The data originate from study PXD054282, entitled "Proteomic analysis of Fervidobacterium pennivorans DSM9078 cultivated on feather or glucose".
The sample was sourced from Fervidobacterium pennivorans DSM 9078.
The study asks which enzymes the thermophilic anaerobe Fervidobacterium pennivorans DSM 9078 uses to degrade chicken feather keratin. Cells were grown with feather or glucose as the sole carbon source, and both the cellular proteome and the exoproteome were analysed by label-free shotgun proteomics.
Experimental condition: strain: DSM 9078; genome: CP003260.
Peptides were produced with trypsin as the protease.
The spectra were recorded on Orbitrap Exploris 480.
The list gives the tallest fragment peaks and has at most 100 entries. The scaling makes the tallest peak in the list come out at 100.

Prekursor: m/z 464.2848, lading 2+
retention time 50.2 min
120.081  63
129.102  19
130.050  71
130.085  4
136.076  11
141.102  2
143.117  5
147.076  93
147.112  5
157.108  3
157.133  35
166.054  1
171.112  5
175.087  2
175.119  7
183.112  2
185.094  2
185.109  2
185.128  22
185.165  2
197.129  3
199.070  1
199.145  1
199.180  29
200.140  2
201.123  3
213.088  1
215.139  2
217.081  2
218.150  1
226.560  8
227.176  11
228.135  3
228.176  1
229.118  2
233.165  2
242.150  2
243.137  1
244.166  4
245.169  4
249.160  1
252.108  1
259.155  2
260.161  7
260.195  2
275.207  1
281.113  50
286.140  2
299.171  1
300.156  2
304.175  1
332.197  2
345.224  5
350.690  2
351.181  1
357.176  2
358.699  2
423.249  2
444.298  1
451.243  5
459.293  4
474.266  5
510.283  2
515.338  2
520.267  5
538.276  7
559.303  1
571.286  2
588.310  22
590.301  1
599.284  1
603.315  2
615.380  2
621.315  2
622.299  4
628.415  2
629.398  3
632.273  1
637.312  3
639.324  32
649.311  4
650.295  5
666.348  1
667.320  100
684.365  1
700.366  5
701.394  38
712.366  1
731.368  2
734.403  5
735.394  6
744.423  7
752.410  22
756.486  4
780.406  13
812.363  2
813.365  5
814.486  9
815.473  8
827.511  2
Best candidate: LLINEGIR
Confidence in the match: high, 99%
Chemical formula: C41H74N12O12 | Cleavages seen: 5 of 7 | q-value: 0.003 | Protein: Histone acetyltransferase (Ferpe_0991, H9UC57) | Protein positions: 174-181 | Species: Fervidobacterium pennivorans | Measured neutral mass: 926.555 Da | Residues whose order the peaks leave open: G6-I7
Interpreted peaks: {"y1-H2O": 157.11, "y1": 175.12, "a2": 199.18, "b2": 227.18, "y3": 345.22, "y4": 474.27, "y5-NH3": 571.29, "y5": 588.31, "y6-NH3": 684.37, "y6": 701.39}
Probable second peptide in the scan: VAGALAGVIR [z=2] - b2 171.11, b3 228.14, b4 299.17, y6 628.42, y9 827.51